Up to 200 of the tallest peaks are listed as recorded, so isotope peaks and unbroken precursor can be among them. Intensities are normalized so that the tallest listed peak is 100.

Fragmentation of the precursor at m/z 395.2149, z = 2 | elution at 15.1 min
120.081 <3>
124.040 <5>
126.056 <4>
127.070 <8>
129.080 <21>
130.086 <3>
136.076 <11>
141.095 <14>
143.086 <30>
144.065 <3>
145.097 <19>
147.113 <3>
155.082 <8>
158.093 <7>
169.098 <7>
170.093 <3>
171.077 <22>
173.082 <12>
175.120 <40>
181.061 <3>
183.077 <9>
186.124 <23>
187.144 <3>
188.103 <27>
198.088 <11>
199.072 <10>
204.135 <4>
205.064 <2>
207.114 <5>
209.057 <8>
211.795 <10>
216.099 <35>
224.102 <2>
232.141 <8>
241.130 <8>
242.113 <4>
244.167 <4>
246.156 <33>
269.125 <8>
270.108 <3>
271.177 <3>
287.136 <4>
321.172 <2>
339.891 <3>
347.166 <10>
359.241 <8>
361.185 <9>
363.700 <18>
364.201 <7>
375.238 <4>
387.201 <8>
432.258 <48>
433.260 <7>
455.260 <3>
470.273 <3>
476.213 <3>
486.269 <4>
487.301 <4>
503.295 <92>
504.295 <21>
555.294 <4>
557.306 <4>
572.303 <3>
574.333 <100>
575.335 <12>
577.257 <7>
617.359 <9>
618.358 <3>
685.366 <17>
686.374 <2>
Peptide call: NTAAGSLR (99%)
Modifications: none
Elemental formula: C31H56N12O12
Theoretical neutral mass: 788.4141 Da
Share of listed intensity explained: 51%
Bonds covered: 5 of 7
Protein match: DNA ligase (ligA, Q57C89)
Species: Brucella abortus
Measured neutral mass: 788.415 Da
Residues whose order the peaks leave open: N1-T2, S6-L7
Assignments: y6 (574.333) | y5 (503.295) | y4 (432.258) | y1 (175.120) | b2 (216.099) | a2 (188.103) | y5 iso1 (504.295) | y6 iso1 (575.335) | b2-18 (198.088) | b2-17 (199.072) | b3-18 (269.125) | y4 iso1 (433.260) | y1-17 (158.093) | y3 (375.238) | b3 (287.136) | y6-17 (557.306) | y5-17 (486.269) | b3-17 (270.108) | y2-17 (271.177)

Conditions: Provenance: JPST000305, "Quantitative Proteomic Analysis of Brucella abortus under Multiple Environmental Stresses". Sample source (organism): Brucella abortus. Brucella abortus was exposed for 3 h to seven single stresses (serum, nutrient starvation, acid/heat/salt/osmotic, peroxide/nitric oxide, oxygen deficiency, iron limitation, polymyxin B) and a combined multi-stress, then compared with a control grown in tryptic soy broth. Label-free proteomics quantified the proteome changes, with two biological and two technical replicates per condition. Conditions of this sample: strain: 104-M; material: cells. Digestion enzyme: trypsin. Mass spectrometer: Q Exactive.